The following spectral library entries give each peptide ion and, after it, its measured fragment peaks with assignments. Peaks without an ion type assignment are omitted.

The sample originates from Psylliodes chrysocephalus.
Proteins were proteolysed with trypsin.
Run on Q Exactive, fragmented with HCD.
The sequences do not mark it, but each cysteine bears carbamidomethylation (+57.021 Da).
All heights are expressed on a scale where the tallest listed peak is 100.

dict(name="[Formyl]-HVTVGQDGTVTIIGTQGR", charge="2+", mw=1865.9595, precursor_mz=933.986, ms2=[
    (1602.848, 42, "y16"),
    (1501.803, 32, "y15"),
    (1402.729, 100, "y14"),
    (1385.702, 7, "y14-NH3"),
    (1349.713, 9, "b13"),
    (1345.703, 17, "y13"),
    (1217.653, 27, "y12"),
    (1102.621, 40, "y11"),
    (1004.489, 7, "b10-H2O"),
    (944.556, 12, "y9"),
    (924.982, 45, "parent-H2O(2+)"),
    (845.484, 25, "y8"),
    (765.351, 15, "b7"),
    (744.447, 9, "y7"),
    (650.328, 9, "b6"),
    (631.354, 27, "y6"),
    (522.268, 17, "b5"),
    (518.268, 48, "y5"),
    (465.246, 14, "b4"),
    (447.235, 71, "b4-H2O"),
    (366.177, 60, "b3"),
    (348.166, 82, "b3-H2O"),
    (265.129, 62, "b2"),
    (237.135, 23, "a2"),
    (175.119, 7, "y1"),
    (166.061, 56, "b1")
])
Assignment confidence: 0.90

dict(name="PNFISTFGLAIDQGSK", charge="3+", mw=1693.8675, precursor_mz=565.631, ms2=[
    (888.478, 21, "y9"),
    (718.373, 70, "y7"),
    (647.336, 57, "y6"),
    (534.247, 42, "y5"),
    (472.255, 16, "b4"),
    (419.225, 22, "y4"),
    (402.195, 14, "y4-NH3"),
    (359.171, 26, "b3"),
    (291.166, 16, "y3"),
    (212.103, 19, "b2"),
    (185.127, 15, "int. LA"),
    (157.133, 25, "int. LA-CO"),
    (147.112, 12, "y1"),
    (129.102, 17, "y1-H2O"),
    (120.081, 100, "imm. F")
])
Assignment confidence: 0.99